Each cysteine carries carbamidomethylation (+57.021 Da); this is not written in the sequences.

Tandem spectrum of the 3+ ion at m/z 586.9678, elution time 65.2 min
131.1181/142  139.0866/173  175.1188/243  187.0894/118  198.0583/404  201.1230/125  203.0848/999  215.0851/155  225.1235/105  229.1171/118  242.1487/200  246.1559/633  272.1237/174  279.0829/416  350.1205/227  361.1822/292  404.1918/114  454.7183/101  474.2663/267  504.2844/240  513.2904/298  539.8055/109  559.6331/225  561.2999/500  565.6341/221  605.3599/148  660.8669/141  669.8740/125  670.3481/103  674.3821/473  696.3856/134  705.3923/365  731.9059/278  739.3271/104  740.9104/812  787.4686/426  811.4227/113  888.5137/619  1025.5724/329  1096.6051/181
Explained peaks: 175.12: y1 | 361.18: y3 | 474.27: y4 | 561.30: y5 | 674.38: y6 | 787.47: y7 | 888.51: y8 | 1025.57: y9 | 513.29: y9++ | 1096.61: y10 | 669.87: y12++ | 705.39: y13++ | 740.91: y14++ | 279.08: b2 | 350.12: b3 | 504.28: y9-H2O++ | 539.81: y10-H2O++ | 660.87: y12-H2O++ | 696.39: y13-H2O++ | 731.91: y14-H2O++ | 215.09: b2-CH4SO | 565.63: precursor-CH4SO+++ | 201.12: int LS | 203.08: int MA | 272.12: int AAE
Candidate: M(ox)MAAELAHTLLSLGER
Confidence: 50%
Could also be: MM(ox)AAELAHTLLSLGER [45%]
Source protein: Myosin light chain alkali (PSYICH_LOCUS12988, A0A9P0GK47)
Protein positions: 101-116
Protein's organism: Psylliodes chrysocephalus
Measured neutral mass: 1757.882 Da

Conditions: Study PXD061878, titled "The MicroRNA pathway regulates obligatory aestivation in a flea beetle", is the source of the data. Species: Psylliodes chrysocephalus. The sample: material: whole body, adult females (pool of 4). Proteins were digested with trypsin. The mass spectrometer used was Q Exactive, with HCD as the fragmentation method.